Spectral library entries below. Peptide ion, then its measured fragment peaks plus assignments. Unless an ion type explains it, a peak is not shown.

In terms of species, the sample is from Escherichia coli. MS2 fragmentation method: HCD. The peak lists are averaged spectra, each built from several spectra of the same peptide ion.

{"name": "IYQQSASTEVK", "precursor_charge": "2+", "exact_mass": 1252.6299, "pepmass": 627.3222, "mz": [129.102, 130.087, 136.076, 147.113, 246.181, 249.160, 257.124, 277.155, 292.129, 357.213, 375.223, 405.215, 476.273, 480.244, 563.303, 634.341, 721.373, 831.420, 832.406, 849.431, 959.480, 960.466, 977.489, 1140.552], "intensity": [17, 11, 100, 19, 23, 69, 8, 18, 21, 6, 5, 7, 10, 27, 25, 17, 47, 9, 24, 30, 8, 31, 20, 10], "ann": ["y1-H2O", "y1-NH3", "imm Y", "y1", "y2", "a2", "internal QQ", "b2", "internal YQ", "y3-H2O", "y3", "b3", "y4", "y9-H2O++", "y5", "y6", "y7", "y8-H2O", "y8-NH3", "y8", "y9-H2O", "y9-NH3", "y9", "y10"]}
Chance of being right: 0.99

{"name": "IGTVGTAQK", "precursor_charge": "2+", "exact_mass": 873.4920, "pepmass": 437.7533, "mz": [129.102, 130.087, 143.118, 147.113, 159.077, 171.113, 173.128, 200.103, 201.124, 244.166, 254.150, 257.161, 272.161, 275.171, 346.207, 372.206, 447.256, 486.268, 504.278, 603.346, 704.393, 743.403, 761.415], "intensity": [37, 14, 14, 20, 14, 36, 53, 13, 10, 10, 23, 17, 16, 22, 28, 31, 14, 19, 100, 41, 25, 38, 79], "ann": ["y1-H2O", "y1-NH3", "a2", "y1", "internal GT", "b2", "internal TV-CO", "internal AQ", "internal TV", "a3", "b3-H2O", "y2-H2O", "b3", "y2", "y3", "y8-H2O++", "y4", "y5-H2O", "y5", "y6", "y7", "y8-H2O", "y8"]}
Chance of being right: 0.99